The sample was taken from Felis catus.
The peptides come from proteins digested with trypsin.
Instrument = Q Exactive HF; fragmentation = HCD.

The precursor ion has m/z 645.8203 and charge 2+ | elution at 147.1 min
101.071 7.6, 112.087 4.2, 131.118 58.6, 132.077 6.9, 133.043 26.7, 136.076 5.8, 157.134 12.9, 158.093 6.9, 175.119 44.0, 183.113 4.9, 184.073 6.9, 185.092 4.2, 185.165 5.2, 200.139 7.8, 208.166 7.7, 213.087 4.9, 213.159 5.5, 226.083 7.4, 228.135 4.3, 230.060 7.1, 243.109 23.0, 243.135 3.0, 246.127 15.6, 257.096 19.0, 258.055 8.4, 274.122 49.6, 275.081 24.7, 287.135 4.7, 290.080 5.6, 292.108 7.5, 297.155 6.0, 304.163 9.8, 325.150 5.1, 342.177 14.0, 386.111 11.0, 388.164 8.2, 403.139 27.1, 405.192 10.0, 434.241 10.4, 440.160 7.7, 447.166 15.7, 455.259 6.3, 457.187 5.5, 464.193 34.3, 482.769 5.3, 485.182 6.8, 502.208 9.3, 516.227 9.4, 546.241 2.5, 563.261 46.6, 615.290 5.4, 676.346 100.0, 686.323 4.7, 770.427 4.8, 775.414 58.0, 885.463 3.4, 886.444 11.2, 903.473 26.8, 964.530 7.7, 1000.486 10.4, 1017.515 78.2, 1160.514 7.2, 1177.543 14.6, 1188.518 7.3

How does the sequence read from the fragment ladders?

Charge 2+ and m/z 645.8203 put the neutral mass of the precursor at 1289.626 Da.

The y ions, taken from the C-terminus, build up from water plus a proton (19.018):
y1 175.119: +156.101 = R
y2 304.163: +129.044 = E
y3 464.193: +160.030 = C(+57.02)
y4 563.261: +99.068 = V
y5 676.346: +113.085 = L/I
y6 775.414: +99.068 = V
y7 903.473: +128.059 = Q
y8 1017.515: +114.042 = N
y9 1177.543: +160.028 = C(+57.02)
Difference between MH+ and the last y ion: 113.09 = L/I

The b series is read from the N-terminus and starts from a proton (1.007):
b2 274.122: +273.115 = maybe C(+57.02) + L/I, or S + W; order not shown
b3 388.164: +114.042 = N
b4 516.227: +128.063 = Q
b5 615.290: +99.063 = V

The peptide that matches is IC[Carbamidomethyl]NQVLVC[Carbamidomethyl]ER, with a calculated mass of 1289.622 Da. These steps cannot tell L from I.

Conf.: 99%
Ions assigned: y1 = 175.119, y2 = 304.163, y3 = 464.193, y4 = 563.261, y5 = 676.346, y6 = 775.414, y7 = 903.473, y8 = 1017.515, y9 = 1177.543, b2 = 274.122, b3 = 388.164, b4 = 516.227, b5 = 615.290, y1-NH3 = 158.093, y2-NH3 = 287.135, y3-NH3 = 447.166, y7-H2O = 885.463, y7-NH3 = 886.444, y8-NH3 = 1000.486, y9-NH3 = 1160.514, a2 = 246.127, int VL-CO = 185.165, int QV-CO = 200.139, int VL = 213.159, int QV = 228.135, int NQ = 243.109, int C[Carbamidomethyl]N = 275.081, int C[Carbamidomethyl]E = 290.080, int NQV = 342.177, int C[Carbamidomethyl]NQ = 403.139, int NQVL = 455.259, int C[Carbamidomethyl]NQV = 502.208, Imm-Q = 101.071, Imm-R-NH3 = 112.087, Imm-C(cam) = 133.043